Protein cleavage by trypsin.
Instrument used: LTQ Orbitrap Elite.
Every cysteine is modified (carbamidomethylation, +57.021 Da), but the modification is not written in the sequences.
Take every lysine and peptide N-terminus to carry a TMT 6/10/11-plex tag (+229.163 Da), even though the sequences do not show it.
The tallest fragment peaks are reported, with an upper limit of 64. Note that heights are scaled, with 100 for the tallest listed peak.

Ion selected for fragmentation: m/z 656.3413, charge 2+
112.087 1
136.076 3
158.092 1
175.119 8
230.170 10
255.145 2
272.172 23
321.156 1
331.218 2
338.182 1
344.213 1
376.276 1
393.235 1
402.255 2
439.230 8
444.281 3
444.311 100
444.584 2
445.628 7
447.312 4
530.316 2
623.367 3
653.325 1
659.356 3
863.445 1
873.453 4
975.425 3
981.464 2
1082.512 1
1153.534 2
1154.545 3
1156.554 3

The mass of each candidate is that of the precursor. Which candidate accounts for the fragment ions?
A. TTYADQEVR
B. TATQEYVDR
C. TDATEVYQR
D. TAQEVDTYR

D fits best. Matches among the b and y ions: 3 for A, 4 for B, 3 for C and 10 for D.

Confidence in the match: very strong
Ion assignments: [(230.170, "cleaved tag"), (175.119, "y1"), (439.230, "y3"), (873.453, "b6"), (659.356, "b4"), (136.076, "Imm-Y"), (331.218, "b1"), (402.255, "b2"), (981.464, "y8"), (530.316, "b3"), (653.325, "y5"), (158.092, "y1-NH3"), (338.182, "y2"), (112.087, "Imm-R-NH3"), (321.156, "y2-NH3")]